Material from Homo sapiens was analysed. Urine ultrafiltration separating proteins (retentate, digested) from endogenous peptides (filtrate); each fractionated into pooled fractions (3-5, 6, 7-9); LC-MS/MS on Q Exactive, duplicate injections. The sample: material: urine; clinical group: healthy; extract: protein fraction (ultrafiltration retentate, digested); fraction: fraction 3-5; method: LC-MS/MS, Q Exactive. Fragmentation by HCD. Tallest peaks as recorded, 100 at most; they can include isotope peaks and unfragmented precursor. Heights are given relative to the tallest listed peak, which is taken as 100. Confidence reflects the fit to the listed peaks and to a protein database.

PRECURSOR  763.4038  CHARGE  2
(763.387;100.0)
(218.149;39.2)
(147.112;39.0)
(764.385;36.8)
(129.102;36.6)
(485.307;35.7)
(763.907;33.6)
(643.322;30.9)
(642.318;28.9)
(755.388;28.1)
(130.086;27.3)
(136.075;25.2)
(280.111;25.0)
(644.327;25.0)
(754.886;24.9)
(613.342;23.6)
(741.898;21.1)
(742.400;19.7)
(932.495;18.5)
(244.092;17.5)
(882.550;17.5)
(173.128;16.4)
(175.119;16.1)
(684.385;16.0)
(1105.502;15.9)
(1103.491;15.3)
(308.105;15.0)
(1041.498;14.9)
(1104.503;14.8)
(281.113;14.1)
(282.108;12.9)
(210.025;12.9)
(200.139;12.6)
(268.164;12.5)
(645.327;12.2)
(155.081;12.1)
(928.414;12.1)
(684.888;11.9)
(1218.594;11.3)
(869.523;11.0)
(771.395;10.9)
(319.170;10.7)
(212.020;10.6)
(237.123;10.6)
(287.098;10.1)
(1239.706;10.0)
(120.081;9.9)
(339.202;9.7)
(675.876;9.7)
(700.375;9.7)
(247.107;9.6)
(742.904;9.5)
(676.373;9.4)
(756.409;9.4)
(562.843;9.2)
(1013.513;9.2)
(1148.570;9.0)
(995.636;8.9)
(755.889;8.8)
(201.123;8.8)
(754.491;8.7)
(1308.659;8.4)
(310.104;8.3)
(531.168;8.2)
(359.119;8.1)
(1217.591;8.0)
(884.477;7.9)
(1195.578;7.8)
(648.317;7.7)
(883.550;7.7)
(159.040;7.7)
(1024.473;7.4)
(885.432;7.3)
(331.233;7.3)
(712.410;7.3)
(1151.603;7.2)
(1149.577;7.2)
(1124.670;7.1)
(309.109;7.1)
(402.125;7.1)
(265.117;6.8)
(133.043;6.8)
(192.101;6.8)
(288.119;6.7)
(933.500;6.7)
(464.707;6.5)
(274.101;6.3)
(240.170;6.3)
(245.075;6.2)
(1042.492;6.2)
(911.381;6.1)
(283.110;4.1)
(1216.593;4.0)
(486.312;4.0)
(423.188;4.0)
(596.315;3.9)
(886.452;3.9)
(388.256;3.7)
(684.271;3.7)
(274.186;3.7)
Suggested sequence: (+43.01)-DQDEIQRLPGLAK
Probability: 99%
Mass error: +2.2 ppm; Backbone bonds with an ion: 12 of 12; Protein match: Lysosomal protective protein (CTSA, P10619); Residues: 31-43; Protein's organism: Homo sapiens; Precursor neutral mass: 1524.793 Da
Matched peaks:
ion	m/z
y1+	147.112
y2+	218.149
y3+	331.233
y4+	388.256
y5+	485.307
y7+	754.491
y8+	882.550
y9+	995.636
y10+	1124.670
y10++	562.843
y11+	1239.706
y12++	684.385
b1+	159.040
b2+	287.098
b3+	402.125
b4+	531.168
b7+	928.414
b7++	464.707
b8+	1041.498
b10+	1195.578
b11+	1308.659
y1-H2O+	129.102
y1-NH3+	130.086
y2-H2O+	200.139
y2-NH3+	201.123
y12-NH3++	675.876
b7-NH3+	911.381
b8-NH3+	1024.473
precursor-NH3++	754.886
int. LPG	268.164
int. PGLA	339.202
y5+ isotope	486.312
y12-NH3++ isotope	676.373
y12++ isotope	684.888
precursor-NH3++ isotope	755.388
precursor-NH3++ 2nd isotope	755.889
y8+ isotope	883.550
b8+ isotope	1042.492